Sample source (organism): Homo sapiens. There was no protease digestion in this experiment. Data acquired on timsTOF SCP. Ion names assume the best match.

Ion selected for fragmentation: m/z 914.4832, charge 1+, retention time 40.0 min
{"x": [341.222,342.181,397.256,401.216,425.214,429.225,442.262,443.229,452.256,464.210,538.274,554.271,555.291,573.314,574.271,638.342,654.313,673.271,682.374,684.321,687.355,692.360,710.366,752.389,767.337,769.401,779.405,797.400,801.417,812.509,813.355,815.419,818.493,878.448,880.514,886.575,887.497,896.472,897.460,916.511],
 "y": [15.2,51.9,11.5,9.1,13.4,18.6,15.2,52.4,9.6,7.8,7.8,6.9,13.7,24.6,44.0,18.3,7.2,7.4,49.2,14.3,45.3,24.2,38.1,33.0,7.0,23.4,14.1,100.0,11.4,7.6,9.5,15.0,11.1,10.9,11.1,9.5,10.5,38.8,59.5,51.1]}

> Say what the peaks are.
342.181 y3 +HSV, 443.229 y4 +T, 574.271 y5 +M, 687.355 y6 +L, 341.222 b3 +LNL, 573.314 b5 +MT, 710.366 b6 +H, 797.400 b7 +S, 425.214 y4-18, 692.360 b6-18, 682.374 a6, 769.401 a7, 896.472 prec-18, 897.460 prec-17

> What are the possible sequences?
{"LNLMTHSV": "almost certain"}

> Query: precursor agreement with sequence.
Taking 914.4764 as the calculated m/z, the error equals +7.4 ppm.

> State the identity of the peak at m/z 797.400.
That's b7 at m/z 797.400, in other words the first 7 residues (LNLMTHS), charge 1+.

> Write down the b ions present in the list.
b3, b5, b6 and b7.